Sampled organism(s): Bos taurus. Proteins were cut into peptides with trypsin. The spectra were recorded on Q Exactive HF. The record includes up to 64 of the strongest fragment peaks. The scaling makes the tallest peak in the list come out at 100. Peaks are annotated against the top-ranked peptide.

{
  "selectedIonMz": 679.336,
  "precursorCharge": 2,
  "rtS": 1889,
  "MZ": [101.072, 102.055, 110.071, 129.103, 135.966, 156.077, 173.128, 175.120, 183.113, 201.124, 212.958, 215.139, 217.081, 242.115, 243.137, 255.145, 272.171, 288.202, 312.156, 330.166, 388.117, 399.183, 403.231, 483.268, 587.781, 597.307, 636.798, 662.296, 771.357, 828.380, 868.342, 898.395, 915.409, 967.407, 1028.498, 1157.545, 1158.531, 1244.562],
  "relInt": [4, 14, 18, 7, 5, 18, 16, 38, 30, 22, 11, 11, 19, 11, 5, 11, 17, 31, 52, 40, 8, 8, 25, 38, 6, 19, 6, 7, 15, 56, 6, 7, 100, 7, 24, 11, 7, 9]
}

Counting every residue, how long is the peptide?
The peptide has 12 residues.

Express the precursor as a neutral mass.
With 1.00728 as the proton mass, (m/z − 1.00728) × 2 = 1356.657 Da.

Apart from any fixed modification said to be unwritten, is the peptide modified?
Yes. On the peptide: propionamide on C7.

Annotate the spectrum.
175.120 y(1), 272.171 y(2), 483.268 y(4), 597.307 y(5), 771.357 y(6), 828.380 y(7), 915.409 y(8), 1028.498 y(9), 1157.545 y(10), 1244.562 y(11), 201.124 b(2), 330.166 b(3), 255.145 y(2)-NH3, 898.395 y(8)-NH3, 183.113 b(2)-H2O, 312.156 b(3)-H2O, 173.128 a(2), 217.081 SE internal, 102.055 imm. E

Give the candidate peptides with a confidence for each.
* ISELSGC[Propionamide]NPNPR - very likely